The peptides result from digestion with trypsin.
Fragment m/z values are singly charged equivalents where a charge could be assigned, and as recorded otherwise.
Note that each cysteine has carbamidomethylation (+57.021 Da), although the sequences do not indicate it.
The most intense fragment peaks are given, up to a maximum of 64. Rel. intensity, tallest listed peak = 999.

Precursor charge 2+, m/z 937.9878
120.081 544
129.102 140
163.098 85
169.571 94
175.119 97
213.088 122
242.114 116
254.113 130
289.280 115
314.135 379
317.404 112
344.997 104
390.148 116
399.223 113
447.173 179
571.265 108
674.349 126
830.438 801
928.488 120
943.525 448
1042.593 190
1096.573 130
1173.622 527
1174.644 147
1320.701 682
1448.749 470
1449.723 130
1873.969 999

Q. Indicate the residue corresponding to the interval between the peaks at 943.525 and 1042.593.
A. Difference 99.068, in line with valine (V) (residue mass 99.068).

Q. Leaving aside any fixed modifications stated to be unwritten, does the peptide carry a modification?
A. The answer is no.

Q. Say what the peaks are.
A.
mz,ion
175.119,y(1) +R
830.438,y(8)
943.525,y(9) +L
1042.593,y(10) +V
1173.622,y(11) +M
1320.701,y(12) +F
1448.749,y(13) +Q
314.135,b(3) +TPD
213.088,internal PD
120.081,imm F

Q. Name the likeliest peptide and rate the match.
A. {"TPDIQFMVLPVGLSSDR": 0.99}

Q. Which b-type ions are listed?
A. b3.

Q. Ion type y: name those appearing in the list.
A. y1, y8, y9, y10, y11, y12 and y13.